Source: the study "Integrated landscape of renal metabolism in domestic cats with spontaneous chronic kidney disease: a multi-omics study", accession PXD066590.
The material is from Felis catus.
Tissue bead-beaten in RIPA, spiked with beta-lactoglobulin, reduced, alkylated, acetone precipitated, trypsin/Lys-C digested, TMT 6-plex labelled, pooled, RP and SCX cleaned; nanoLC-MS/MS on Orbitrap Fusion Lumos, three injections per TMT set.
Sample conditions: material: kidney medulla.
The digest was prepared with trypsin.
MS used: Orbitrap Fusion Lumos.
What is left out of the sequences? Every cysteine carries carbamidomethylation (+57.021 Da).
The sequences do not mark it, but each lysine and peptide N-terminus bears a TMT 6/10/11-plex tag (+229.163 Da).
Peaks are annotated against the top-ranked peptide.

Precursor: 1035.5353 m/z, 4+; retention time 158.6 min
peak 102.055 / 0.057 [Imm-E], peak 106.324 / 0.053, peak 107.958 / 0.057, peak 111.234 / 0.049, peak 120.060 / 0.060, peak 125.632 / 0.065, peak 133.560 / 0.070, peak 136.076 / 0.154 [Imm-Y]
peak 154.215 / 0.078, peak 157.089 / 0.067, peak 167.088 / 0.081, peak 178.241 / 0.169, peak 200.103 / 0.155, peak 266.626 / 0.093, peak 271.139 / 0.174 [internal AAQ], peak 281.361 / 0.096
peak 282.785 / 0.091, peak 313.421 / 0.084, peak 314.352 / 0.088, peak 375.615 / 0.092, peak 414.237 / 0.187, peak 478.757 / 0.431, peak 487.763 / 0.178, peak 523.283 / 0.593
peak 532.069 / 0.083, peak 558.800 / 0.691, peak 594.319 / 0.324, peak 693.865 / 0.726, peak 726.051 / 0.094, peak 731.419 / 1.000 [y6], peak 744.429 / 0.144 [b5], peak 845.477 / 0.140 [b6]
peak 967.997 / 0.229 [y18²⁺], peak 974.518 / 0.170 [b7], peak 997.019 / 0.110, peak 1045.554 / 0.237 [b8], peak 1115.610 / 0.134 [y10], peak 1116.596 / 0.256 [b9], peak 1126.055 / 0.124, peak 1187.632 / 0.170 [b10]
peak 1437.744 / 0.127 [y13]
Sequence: ALCGLTEAAAQAAYLVGISDPNSQAGHQGLVDPIQFAR
Reliability: good, 90%
Next best: none
Modified residues: only the fixed ones
Calculated monoisotopic mass: 4138.1109 Da
Precursor error: +0.3 ppm
Organism: Felis catus
Neutral mass: 4138.112 Da
Order not fixed by the main ion series: A1-L5, Q11-D20, P21-A25, G26-Q28, G29-D32, P33-R38